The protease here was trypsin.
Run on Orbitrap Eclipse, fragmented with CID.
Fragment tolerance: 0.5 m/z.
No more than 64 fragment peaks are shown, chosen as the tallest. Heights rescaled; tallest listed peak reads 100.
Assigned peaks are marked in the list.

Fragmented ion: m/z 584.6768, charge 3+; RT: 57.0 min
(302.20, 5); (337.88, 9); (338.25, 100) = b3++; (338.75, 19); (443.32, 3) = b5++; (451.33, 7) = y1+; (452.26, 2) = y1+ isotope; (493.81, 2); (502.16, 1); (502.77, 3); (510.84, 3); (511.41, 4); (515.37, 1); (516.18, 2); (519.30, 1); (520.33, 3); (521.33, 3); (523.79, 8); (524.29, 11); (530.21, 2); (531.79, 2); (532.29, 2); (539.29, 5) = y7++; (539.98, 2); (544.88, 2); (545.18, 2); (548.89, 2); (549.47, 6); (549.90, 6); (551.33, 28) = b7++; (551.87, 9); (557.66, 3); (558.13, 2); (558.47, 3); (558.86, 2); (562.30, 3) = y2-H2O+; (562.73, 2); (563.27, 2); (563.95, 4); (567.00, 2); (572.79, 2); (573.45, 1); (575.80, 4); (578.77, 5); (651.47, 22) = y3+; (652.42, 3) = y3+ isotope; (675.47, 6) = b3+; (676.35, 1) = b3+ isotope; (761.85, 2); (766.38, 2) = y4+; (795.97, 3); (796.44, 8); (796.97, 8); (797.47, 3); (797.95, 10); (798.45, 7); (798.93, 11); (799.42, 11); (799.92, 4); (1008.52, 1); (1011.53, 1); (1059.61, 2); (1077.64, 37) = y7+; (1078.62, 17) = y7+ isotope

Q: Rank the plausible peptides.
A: (+304.21)-RVDPLTDAEK(+304.21)
Estimated probability: 0.98

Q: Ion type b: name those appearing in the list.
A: b3, b5 and b7.

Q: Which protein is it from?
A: Putative carboxypeptidase (KY5_7109, A0A291QKS6), residues 283 to 292.